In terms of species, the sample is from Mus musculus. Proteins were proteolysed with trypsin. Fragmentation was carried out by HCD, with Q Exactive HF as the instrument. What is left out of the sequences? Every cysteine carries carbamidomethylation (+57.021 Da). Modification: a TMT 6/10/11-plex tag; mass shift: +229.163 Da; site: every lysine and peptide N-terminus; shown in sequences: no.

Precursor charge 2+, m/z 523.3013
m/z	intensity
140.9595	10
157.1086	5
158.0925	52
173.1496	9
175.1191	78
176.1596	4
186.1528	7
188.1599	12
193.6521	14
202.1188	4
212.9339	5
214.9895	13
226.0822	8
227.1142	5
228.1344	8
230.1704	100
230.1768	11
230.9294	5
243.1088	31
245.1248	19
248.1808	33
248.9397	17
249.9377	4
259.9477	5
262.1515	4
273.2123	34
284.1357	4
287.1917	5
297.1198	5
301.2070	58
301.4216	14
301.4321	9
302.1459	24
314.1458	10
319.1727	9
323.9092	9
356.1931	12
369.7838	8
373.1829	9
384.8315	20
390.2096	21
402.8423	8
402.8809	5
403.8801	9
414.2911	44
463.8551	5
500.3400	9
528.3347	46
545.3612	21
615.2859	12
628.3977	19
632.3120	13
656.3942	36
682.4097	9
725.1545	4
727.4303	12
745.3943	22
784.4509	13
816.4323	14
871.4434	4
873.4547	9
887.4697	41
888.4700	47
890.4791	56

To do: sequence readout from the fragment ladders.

Given a precursor m/z of 523.3013 and a charge of 2+, the neutral mass equals 1044.588 Da.

y-ion series, C-terminus onward, starting at 19.018 (water plus a proton):
y1 175.1191: +156.1013 = R
y2 262.1515: +87.0324 = S
y3 319.1727: +57.0212 = G
y4 390.2096: +71.0369 = A
y6 632.3120: +242.1024 = a gap that may be N + Q (this step gives no order)
y7 745.3943: +113.0823 = L/I
Spacing between the final y ion and MH+: 300.20 = A with the terminal +229.16

b series | from N-terminus | start H+ (1.007):
b1 301.2070: +300.1997 = A with the terminal +229.16
b2 414.2911: +113.0841 = L/I
b3 528.3347: +114.0436 = N
b4 656.3942: +128.0595 = Q
b5 727.4303: +71.0361 = A
b6 784.4509: +57.0206 = G
From the final b ion to the whole peptide (MH+ minus water): 243.13 = a gap that may be R + S (this step gives no order)

Match: AINQAGSR, calculated mass 1044.588 Da. These steps cannot tell L from I.

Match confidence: 99%
Fragment annotation: y1 = 175.1191 | y2 = 262.1515 | y3 = 319.1727 | y4 = 390.2096 | y6 = 632.3120 | y7 = 745.3943 | b1 = 301.2070 | b2 = 414.2911 | b3 = 528.3347 | b4 = 656.3942 | b5 = 727.4303 | b6 = 784.4509 | y1-H2O = 157.1086 | y1-NH3 = 158.0925 | y2-NH3 = 245.1248 | y3-NH3 = 302.1459 | y4-NH3 = 373.1829 | y6-NH3 = 615.2859 | a1 = 273.2123 | a3 = 500.3400 | a4 = 628.3977 | int. IN = 228.1344 | int. NQ = 243.1088 | int. NQA = 314.1458 | int. INQ = 356.1931 | whole tag = 230.1704